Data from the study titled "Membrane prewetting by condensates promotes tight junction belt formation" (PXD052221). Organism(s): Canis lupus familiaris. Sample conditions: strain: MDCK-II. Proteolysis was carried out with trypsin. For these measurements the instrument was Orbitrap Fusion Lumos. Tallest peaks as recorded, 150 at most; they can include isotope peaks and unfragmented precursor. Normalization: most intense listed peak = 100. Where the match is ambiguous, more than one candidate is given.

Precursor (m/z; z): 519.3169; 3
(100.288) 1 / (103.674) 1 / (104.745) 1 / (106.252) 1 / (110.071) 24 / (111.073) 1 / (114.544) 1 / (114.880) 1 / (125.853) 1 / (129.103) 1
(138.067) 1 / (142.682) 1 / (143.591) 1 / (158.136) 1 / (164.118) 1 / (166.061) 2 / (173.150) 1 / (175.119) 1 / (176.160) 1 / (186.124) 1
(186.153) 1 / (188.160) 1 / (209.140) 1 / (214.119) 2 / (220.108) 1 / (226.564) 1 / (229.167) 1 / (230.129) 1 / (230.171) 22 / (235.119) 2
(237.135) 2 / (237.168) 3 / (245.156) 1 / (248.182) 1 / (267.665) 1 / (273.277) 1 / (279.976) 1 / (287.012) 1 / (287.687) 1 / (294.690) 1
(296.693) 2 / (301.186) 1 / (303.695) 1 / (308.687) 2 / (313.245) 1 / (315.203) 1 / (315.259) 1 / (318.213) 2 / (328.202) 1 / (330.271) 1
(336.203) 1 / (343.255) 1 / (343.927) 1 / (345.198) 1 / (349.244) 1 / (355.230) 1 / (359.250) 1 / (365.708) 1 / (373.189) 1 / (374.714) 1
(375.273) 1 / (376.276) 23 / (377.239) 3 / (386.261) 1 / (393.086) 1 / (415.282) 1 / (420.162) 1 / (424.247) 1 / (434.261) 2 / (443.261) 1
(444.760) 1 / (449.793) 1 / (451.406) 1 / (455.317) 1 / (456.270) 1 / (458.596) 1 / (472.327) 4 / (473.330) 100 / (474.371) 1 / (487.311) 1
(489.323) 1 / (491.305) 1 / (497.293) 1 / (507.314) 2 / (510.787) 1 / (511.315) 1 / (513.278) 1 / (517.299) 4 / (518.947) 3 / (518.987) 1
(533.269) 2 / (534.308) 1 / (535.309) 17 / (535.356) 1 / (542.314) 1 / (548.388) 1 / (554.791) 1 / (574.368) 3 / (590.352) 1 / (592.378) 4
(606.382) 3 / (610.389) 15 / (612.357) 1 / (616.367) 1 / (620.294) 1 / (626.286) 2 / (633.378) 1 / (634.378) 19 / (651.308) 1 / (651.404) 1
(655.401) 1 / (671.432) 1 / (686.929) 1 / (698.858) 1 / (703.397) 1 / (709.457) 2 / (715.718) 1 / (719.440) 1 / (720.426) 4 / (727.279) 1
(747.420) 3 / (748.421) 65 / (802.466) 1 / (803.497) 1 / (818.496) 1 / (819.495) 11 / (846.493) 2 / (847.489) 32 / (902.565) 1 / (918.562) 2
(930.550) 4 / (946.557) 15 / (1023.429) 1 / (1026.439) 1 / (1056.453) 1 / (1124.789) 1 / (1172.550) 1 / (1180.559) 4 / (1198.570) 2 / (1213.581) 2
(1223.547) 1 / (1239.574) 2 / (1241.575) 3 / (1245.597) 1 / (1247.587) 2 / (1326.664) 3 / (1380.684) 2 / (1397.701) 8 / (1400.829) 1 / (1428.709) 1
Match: (+229.16)-FGTVNVVHPK(+229.16)
Chance of being right: 99%
Molecular formula: C67[13C]8H120N16[15N]2O17 | Matched intensity: 77% | Backbone bonds with an ion: 9 of 9 | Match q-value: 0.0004 | Observed mass: 1554.929 Da
Peak labels: 110.071 Imm-H; 111.073 Imm-H isotope; 186.124 int VN-CO; 209.140 int VH-CO; 214.119 int VN; 230.171 tag ion; 235.119 int HP; 237.135 int VH; 237.168 y2^2+; 336.203 int VVH; 349.244 a1; 355.230 y4^2+; 359.250 y1-NH3; 376.276 y1; 377.239 b1; 434.261 b2; 455.317 y2-H2O; 473.330 y2; 507.314 a3; 517.299 b3-H2O; 535.309 b3; 542.314 b8^2+; 590.352 y9^2+; 592.378 y3-H2O; 606.382 a4; 610.389 y3; 616.367 b4-H2O; 634.378 b4; 709.457 y4; 720.426 a5; 748.421 b5; 819.495 a6; 847.489 b6; 918.562 a7; 946.557 b7